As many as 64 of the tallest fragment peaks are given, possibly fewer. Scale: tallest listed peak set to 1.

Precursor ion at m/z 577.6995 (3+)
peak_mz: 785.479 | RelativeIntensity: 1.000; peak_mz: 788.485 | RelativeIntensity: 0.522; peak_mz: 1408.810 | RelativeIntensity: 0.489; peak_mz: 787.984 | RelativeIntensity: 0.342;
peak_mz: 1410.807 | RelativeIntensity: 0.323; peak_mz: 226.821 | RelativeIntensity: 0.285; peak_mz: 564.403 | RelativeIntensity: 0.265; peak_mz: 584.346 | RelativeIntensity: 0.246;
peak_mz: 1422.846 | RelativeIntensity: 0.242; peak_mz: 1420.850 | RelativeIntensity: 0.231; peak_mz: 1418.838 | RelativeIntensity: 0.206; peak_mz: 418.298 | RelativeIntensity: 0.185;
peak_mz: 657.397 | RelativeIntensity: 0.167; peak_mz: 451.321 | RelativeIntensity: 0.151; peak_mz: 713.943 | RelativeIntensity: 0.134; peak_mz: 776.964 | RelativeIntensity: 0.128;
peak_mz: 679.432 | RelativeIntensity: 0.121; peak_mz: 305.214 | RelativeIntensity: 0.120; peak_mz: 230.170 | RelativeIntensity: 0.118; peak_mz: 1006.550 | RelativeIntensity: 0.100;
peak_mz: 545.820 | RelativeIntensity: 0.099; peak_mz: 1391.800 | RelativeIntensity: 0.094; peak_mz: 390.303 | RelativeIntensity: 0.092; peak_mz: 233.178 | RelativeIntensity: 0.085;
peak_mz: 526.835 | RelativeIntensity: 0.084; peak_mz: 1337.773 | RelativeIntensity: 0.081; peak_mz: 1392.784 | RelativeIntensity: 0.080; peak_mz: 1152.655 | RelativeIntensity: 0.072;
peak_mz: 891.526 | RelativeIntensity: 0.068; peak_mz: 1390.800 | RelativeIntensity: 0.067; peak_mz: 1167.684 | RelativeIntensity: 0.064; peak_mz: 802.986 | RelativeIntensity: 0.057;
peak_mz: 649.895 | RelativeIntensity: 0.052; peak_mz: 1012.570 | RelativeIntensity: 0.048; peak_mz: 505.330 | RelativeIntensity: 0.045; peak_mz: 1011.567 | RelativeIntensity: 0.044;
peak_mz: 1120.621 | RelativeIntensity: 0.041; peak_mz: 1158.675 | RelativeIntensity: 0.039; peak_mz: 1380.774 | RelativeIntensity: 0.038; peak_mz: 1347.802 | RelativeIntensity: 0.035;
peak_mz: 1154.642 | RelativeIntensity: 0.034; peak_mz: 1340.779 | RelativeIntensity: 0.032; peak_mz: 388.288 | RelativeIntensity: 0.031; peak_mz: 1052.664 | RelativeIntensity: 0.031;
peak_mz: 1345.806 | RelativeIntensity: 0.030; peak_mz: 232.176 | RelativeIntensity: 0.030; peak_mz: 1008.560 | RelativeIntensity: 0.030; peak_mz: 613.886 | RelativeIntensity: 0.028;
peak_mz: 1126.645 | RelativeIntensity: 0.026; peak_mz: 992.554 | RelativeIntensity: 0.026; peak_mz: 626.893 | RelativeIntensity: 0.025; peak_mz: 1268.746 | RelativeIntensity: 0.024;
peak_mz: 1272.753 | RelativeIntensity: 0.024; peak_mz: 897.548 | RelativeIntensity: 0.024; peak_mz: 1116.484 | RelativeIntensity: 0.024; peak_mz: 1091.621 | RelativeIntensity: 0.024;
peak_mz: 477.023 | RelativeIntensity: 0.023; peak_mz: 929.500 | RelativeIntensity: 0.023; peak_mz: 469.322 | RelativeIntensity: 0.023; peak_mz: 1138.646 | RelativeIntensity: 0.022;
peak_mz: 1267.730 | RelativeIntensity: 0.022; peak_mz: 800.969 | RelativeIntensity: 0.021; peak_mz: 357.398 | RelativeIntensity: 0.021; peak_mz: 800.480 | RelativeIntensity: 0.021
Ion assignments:
305.214 → whole tag
390.303 → a_1+
418.298 → b_1+
451.321 → y_1+
469.322 → b_3++
505.330 → b_2+
526.835 → b_4++
564.403 → y_2+
584.346 → b_5++
613.886 → y_5++
657.397 → y_6++
679.432 → y_3+
1052.664 → b_4+
1167.684 → b_5+
Putative IDs:
  (+304.21)-ISK(+304.21)DDLK(+304.21) (0.50)
  (+304.21)-LSK(+304.21)DDLK(+304.21) (0.50)
Mass alone cannot separate the I and L versions.
Measured neutral mass: 1730.077 Da

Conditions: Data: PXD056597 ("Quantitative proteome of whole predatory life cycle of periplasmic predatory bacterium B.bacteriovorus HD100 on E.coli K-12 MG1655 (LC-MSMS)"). Origin (species): Bdellovibrio bacteriovorus HD100. Experimental condition: strain: HD100 and K-12 MG1655; material: cell pellet; genotype: wild type; medium: Ca/HEPES buffer. For digestion, trypsin was used. Acquisition instrument: Orbitrap Fusion Lumos.